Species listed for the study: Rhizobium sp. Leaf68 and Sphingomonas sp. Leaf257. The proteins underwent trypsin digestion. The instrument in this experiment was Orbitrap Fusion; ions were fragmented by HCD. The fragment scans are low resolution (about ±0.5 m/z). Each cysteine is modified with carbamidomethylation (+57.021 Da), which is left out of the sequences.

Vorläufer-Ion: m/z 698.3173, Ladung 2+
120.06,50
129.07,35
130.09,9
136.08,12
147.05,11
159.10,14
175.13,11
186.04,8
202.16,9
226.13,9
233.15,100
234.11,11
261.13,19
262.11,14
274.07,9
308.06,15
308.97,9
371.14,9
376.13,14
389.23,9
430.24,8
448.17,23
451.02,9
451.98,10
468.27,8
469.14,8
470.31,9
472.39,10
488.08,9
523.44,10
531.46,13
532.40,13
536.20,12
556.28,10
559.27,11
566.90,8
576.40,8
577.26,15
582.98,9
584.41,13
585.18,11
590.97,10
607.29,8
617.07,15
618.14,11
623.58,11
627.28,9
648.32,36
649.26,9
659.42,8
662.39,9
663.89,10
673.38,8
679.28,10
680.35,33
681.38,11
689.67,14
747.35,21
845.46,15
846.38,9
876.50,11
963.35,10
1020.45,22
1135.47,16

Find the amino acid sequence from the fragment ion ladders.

Precursor (2+) at m/z 698.3173: neutral mass 1394.620 Da.

The y series is read from the C-terminus and starts from water plus a proton (19.018):
y1 147.05: +128.03 = K/Q
y2 262.11: +115.06 = D
y ion 448.17: +186.06 = a gap consistent with W, or A + D, or E + G, or S + V
y ion 577.26: +129.09 = E
y ion 648.32: +71.06 = A
y ion 747.35: +99.03 = V
y ion 876.50: +129.15 = E
y ion 963.35: +86.85 = S
y ion 1020.45: +57.10 = G
y ion 1135.47: +115.02 = D
What is left from the last y ion to MH+: 260.16 = a gap consistent with E + M, or F + L/I, or L/I + M(+15.99), or P + Y

Start at 1.007 (a proton) and follow the b series from the N-terminus:
b2 261.13: +260.12 = a gap consistent with E + M, or F + L/I, or L/I + M(+15.99), or P + Y
b3 376.13: +115.00 = D

Result: [260.12]DGSEVAE[186.06]D(K/Q), incomplete where a mass is shown.

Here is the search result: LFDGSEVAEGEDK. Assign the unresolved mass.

Gap 260.12 -> LF (260.152)
Gap 186.06 -> GE (186.064)
The peptide's calculated mass is 1394.620 Da.

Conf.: 99%
Annotated peaks: [(120.06, "Imm-F"), (129.07, "y1-18"), (147.05, "y1"), (233.15, "a2"), (261.13, "b2"), (262.11, "y2"), (376.13, "b3"), (430.24, "y4-18"), (448.17, "y4"), (559.27, "y5-18 or y11-18(2+)"), (577.26, "y5"), (648.32, "y6"), (747.35, "y7"), (876.50, "y8"), (963.35, "y9"), (1020.45, "y10"), (1135.47, "y11")]